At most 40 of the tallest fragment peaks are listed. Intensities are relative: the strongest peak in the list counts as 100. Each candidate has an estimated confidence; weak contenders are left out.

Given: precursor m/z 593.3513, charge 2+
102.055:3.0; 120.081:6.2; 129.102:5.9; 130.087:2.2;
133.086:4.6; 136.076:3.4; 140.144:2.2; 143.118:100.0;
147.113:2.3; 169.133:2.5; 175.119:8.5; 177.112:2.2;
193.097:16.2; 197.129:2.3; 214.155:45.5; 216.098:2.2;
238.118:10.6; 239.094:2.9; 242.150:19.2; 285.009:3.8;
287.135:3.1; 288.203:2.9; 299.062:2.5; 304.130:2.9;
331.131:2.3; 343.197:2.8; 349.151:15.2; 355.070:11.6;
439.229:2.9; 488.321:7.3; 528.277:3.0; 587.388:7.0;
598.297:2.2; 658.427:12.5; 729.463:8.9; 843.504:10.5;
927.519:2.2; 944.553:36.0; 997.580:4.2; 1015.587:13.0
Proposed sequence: (+57.02)-LATNAAVTVLR
Conf.: leaning
Other candidates: none found
Precursor neutral mass: 1184.688 Da
Fragment annotation: y1 +R at 175.119, y2 +L at 288.203, y4 +TV at 488.321, y5 +V at 587.388, y6 +A at 658.427, y7 +A at 729.463, y8 +N at 843.504, y9 +T at 944.553, y10 +A at 1015.587, b2 +(+57.02)-LA at 242.150, b3 +T at 343.197, b5 +NA at 528.277, y9-NH3 at 927.519, y10-H2O at 997.580, b4-H2O at 439.229, a1 at 143.118, a2 at 214.155, int(TN) at 216.098, int(ATN) at 287.135

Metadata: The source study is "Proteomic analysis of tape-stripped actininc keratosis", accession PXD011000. Sample from Homo sapiens. Experimental condition: material: skin stratum corneum (tape strip); clinical group: actinic keratosis lesion. The protease here was trypsin. Tandem mass spectra were obtained on Q Exactive by means of HCD fragmentation.